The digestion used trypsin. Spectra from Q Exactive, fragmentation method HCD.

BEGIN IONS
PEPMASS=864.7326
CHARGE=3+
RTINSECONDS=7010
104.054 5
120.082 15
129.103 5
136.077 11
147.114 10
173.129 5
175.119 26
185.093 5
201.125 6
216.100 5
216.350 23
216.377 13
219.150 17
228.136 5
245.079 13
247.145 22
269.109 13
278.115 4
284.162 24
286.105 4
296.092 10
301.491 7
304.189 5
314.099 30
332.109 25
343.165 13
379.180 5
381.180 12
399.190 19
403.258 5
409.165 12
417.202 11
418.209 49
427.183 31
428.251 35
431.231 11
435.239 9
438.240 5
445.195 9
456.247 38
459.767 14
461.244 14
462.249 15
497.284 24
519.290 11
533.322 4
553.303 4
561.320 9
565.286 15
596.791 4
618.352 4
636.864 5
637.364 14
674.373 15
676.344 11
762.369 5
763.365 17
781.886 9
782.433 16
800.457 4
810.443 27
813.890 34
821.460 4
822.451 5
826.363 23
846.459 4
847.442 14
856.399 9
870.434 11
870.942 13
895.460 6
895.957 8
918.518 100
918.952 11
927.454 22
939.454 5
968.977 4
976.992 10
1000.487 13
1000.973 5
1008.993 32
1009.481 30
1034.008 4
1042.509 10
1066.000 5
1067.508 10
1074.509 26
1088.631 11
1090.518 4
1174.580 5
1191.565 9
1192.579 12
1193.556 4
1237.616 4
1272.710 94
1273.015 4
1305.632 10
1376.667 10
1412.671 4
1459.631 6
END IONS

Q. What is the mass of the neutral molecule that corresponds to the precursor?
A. The calculation (m/z − 1.00728) × 3 returns 2591.176 Da.

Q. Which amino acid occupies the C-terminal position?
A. Lysine, written K.

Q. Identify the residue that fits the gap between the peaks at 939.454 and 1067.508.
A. Observed difference: 128.054. Matching residue: glutamine (Q). Residue mass: 128.059.

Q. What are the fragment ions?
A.
147.11,y1 +K
826.36,y7
939.45,y8 +I
1067.51,y9 +Q
1237.62,y11 +GI
763.37,y14++ +NSS
813.89,y15++ +T
870.43,y16++ +I
927.45,y17++ +N
1008.99,y18++ +Y
1074.51,y19++ +M
245.08,b2 +ED
332.11,b3 +S
445.20,b4 +I
129.10,y1-H2O
762.37,y7-CH4SO
781.89,y15-CH4SO++
895.46,y17-CH4SO++
976.99,y18-CH4SO++
1042.51,y19-CH4SO++
1066.00,y19-NH3++
314.10,b3-H2O
427.18,b4-H2O
417.20,a4
104.05,immonium M
136.08,immonium Y
870.94,y16++ isotope
895.96,y17-CH4SO++ isotope

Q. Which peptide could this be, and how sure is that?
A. EDSIMYNITNSSGIQIGSHNHM(ox)K
Confidence in the match: confident, 99%

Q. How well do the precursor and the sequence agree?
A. The m/z calculates to 864.7321, so the error is +0.6 ppm.

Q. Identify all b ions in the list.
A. b2, b3 and b4.